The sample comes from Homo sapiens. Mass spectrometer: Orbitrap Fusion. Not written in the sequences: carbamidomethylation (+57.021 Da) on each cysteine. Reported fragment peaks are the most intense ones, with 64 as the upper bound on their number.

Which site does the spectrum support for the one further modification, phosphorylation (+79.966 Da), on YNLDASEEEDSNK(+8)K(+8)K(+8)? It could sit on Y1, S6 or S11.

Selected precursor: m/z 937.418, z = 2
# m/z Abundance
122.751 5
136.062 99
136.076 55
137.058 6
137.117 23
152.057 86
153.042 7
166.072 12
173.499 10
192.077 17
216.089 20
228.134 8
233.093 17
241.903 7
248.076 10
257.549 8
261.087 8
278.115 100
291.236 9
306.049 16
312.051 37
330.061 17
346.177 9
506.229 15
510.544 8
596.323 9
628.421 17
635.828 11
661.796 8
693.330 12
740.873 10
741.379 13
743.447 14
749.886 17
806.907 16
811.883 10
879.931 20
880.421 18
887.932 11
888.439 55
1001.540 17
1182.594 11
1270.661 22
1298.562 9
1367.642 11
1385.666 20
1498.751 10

The modification is located at S6, i.e. YNLDAS(ph)EEEDSNK(+8)K(+8)K(+8). Evidence: b2 at 278.115 and b4 at 506.229. Fits S6. Does not fit Y1. y5 at 628.421, y6 at 743.447 and y8 at 1001.540 can be explained by S6 but not by S11.

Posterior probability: 99%
Peak labels:
Imm-Y 136.076
y1-H2O 137.117
internal NL 228.134
b2-NH3 261.087
b2 278.115
y2 291.236
b4 506.229
y5 628.421
y11-H3PO4²⁺ 635.828
y12-H3PO4²⁺ 693.330
y6 743.447
y13-H3PO4²⁺ 749.886
y14-H3PO4²⁺ 806.907
parent-H3PO4²⁺ 888.439
y8 1001.540
y11-H3PO4 1270.661
y12-H3PO4 1385.666
y13-H3PO4 1498.751